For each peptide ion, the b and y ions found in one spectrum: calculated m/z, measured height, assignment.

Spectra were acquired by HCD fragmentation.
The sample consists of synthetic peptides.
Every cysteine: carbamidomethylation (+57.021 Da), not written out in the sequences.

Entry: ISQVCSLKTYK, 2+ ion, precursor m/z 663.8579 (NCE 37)
899.466 -> I=100 [y7],
998.534 -> I=59 [y8],
411.224 -> I=51 [y3],
147.113 -> I=43 [y1],
539.319 -> I=43 [y4],
739.435 -> I=39 [y6],
310.176 -> I=24 [y2],
201.123 -> I=21 [b2],
329.182 -> I=19 [b3],
607.316 -> I=18 [y10(2+)],
652.403 -> I=18 [y5],
1213.625 -> I=16 [y10],
450.236 -> I=10 [y7(2+)],
499.771 -> I=9 [y8(2+)],
428.250 -> I=7 [b4],
1126.593 -> I=7 [y9],
1017.540 -> I=3 [b9],
370.221 -> I=2 [y6(2+)]

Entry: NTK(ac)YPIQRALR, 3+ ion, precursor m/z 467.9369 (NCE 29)
508.804 -> I=100 [y8(2+)],
593.856 -> I=74 [y9(2+)],
427.272 -> I=73 [y7(2+)],
644.380 -> I=22 [y10(2+)],
175.119 -> I=11 [y1],
216.098 -> I=6 [b2],
386.203 -> I=4 [b3],
378.746 -> I=2 [y6(2+)]

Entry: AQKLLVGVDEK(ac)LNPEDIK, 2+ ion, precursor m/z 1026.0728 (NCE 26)
1398.711 -> I=100 [y12],
653.434 -> I=53 [b6],
601.319 -> I=52 [y5],
1497.780 -> I=47 [y13],
441.282 -> I=42 [b4],
554.366 -> I=36 [b5],
926.525 -> I=31 [y16(2+)],
1242.621 -> I=30 [y10],
1610.864 -> I=24 [y14],
1450.826 -> I=23 [b13],
260.197 -> I=20 [y2],
809.524 -> I=19 [b8],
715.362 -> I=16 [y6],
1341.690 -> I=16 [y11],
200.103 -> I=14 [b2],
1127.594 -> I=14 [y9],
328.198 -> I=9 [b3],
1336.783 -> I=8 [b12],
828.446 -> I=7 [y7],
896.478 -> I=7 [b16(2+)],
710.456 -> I=6 [b7],
1791.949 -> I=6 [b16]

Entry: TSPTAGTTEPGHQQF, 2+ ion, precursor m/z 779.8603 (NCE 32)
713.337 -> I=100 [y6],
685.820 -> I=42 [y13(2+)],
1101.496 -> I=31 [y10],
1172.533 -> I=24 [y11],
943.427 -> I=13 [y8],
559.262 -> I=11 [y4],
422.203 -> I=10 [y3],
1044.474 -> I=10 [y9],
1273.581 -> I=9 [y12],
842.379 -> I=8 [y7],
189.087 -> I=7 [b2],
616.284 -> I=5 [y5],
1370.634 -> I=5 [y13],
294.145 -> I=4 [y2],
166.086 -> I=3 [y1],
286.140 -> I=3 [b3],
387.187 -> I=3 [b4],
458.225 -> I=3 [b5],
697.321 -> I=3 [b14(2+)],
729.336 -> I=3 [y14(2+)],
1265.576 -> I=2 [b13]

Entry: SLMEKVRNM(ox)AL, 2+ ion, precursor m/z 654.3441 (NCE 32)
201.123 -> I=100 [b2],
976.524 -> I=75 [y8],
719.387 -> I=69 [y6],
1107.565 -> I=69 [y9],
554.286 -> I=67 [y9(2+)],
847.482 -> I=59 [y7],
620.318 -> I=37 [y5],
332.164 -> I=24 [b3],
588.797 -> I=20 [b10(2+)],
488.766 -> I=17 [y8(2+)],
553.278 -> I=17 [b9(2+)],
589.301 -> I=15 [b5],
461.206 -> I=14 [b4],
688.370 -> I=14 [b6],
424.245 -> I=13 [y7(2+)],
479.761 -> I=13 [b8(2+)],
958.514 -> I=13 [b8],
610.828 -> I=12 [y10(2+)],
844.471 -> I=10 [b7],
132.102 -> I=8 [y1],
203.139 -> I=8 [y2],
350.174 -> I=4 [y3]

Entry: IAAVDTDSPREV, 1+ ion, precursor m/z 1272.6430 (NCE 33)
587.315 -> I=100 [y5],
803.389 -> I=55 [y7],
500.283 -> I=21 [y4],
256.166 -> I=7 [b3],
1026.521 -> I=7 [b10],
1155.564 -> I=5 [b11],
185.128 -> I=4 [b2],
686.336 -> I=4 [b7],
702.342 -> I=4 [y6],
355.234 -> I=3 [b4],
918.416 -> I=3 [y8],
403.230 -> I=2 [y3],
470.261 -> I=2 [b5],
773.368 -> I=2 [b8],
1088.522 -> I=2 [y10]

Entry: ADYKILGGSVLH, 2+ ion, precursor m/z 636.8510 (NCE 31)
156.077 -> I=100 [y1],
682.388 -> I=58 [y7],
569.304 -> I=42 [y6],
795.472 -> I=42 [y8],
591.314 -> I=33 [b5],
269.161 -> I=26 [y2],
543.819 -> I=26 [y10(2+)],
704.398 -> I=14 [b6],
462.287 -> I=13 [y9(2+)],
478.230 -> I=9 [b4],
512.283 -> I=7 [y5],
1117.625 -> I=7 [b11],
1004.541 -> I=5 [b10],
368.229 -> I=4 [y3],
601.332 -> I=4 [y11(2+)],
905.473 -> I=4 [b9],
923.567 -> I=4 [y9],
187.071 -> I=3 [b2],
761.419 -> I=3 [b7],
455.261 -> I=2 [y4],
1086.631 -> I=2 [y10]

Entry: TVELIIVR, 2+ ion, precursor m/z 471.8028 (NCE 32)
742.482 -> I=100 [y6],
613.440 -> I=29 [y5],
201.123 -> I=23 [b2],
500.355 -> I=21 [y4],
175.119 -> I=15 [y1],
387.271 -> I=15 [y3],
330.166 -> I=9 [b3],
274.187 -> I=5 [y2],
841.551 -> I=3 [y7],
443.250 -> I=2 [b4]

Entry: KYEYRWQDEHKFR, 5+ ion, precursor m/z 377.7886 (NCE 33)
450.282 -> I=100 [y3],
322.187 -> I=88 [y2],
294.174 -> I=87 [y4(2+)],
175.119 -> I=79 [y1],
358.696 -> I=18 [y5(2+)],
416.209 -> I=18 [y6(2+)],
488.909 -> I=17 [y10(3+)],
587.341 -> I=17 [y4],
292.166 -> I=16 [b2],
370.690 -> I=10 [b5(2+)],
421.208 -> I=8 [b3],
434.555 -> I=8 [y9(3+)],
463.730 -> I=5 [b6(2+)],
586.278 -> I=5 [y12(3+)],
716.384 -> I=4 [y5],
196.452 -> I=3 [y4(3+)],
531.923 -> I=3 [y11(3+)],
831.411 -> I=3 [y6],
225.645 -> I=1 [y3(2+)],
585.272 -> I=1 [b8(2+)],
740.373 -> I=1 [b5]

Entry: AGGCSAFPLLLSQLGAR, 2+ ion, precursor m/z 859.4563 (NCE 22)
1067.657 -> I=100 [y10],
651.255 -> I=43 [b7],
1214.726 -> I=29 [y11],
631.352 -> I=18 [y6],
504.187 -> I=16 [b6],
744.436 -> I=14 [y7],
974.476 -> I=9 [b10],
1087.560 -> I=9 [b11],
857.520 -> I=8 [y8],
303.178 -> I=7 [y3],
1285.763 -> I=7 [y12],
1372.795 -> I=7 [y13],
346.118 -> I=5 [b4],
861.392 -> I=5 [b9],
795.427 -> I=4 [y15(2+)],
416.262 -> I=3 [y4],
433.150 -> I=3 [b5],
544.320 -> I=3 [y5],
1415.735 -> I=3 [b14],
175.119 -> I=2 [y1],
246.156 -> I=2 [y2],
607.866 -> I=2 [y11(2+)],
766.916 -> I=2 [y14(2+)],
970.604 -> I=2 [y9],
748.308 -> I=1 [b8],
823.938 -> I=1 [y16(2+)],
1174.593 -> I=1 [b12],
1302.651 -> I=1 [b13],
1543.794 -> I=1 [b16]